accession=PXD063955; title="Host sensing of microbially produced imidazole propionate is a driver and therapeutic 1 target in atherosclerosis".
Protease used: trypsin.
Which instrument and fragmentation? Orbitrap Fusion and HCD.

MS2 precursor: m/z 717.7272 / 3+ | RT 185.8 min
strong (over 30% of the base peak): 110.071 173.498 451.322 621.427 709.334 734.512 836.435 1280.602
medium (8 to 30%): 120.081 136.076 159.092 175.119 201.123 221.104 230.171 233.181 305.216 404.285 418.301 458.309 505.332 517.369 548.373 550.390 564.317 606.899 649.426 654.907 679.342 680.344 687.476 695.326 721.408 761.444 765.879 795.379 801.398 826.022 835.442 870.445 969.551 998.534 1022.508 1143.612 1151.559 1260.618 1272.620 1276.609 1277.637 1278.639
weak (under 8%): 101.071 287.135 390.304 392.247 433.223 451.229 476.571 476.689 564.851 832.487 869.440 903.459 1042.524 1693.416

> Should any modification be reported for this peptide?
Yes. The peptide carries the following: a TMTpro tag on the N-terminus, deamidation on N4 and a TMTpro tag on K13.

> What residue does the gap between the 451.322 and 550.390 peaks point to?
The two peaks differ by 99.068; this matches valine (V), residue mass 99.068.

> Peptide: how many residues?
It has 13 residues.

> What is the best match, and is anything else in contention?
1. (tmtpro)-SLTN(deam)DWEEHLAVK(tmtpro), 98%

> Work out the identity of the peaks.
110.071 [imm(H)], 159.092 [imm(W)], 305.216 [whole tag], 392.247 [b1], 451.229 [internal-EHLA], 451.322 [y1], 505.332 [b2], 550.390 [y2], 621.427 [y3], 709.334 [b9^2], 721.408 [b4], 734.512 [y4], 765.879 [b10^2], 801.398 [b11^2], 836.435 [b5], 1022.508 [b6], 1151.559 [b7], 1280.602 [b8]

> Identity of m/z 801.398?
The ion b11^2 gives the peak at m/z 801.398; it corresponds to the first 11 residues (SLTNDWEEHLA), charge 2+.

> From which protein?
Heat shock protein HSP 90-alpha (Hsp90aa1, P07901), residues 316 to 328.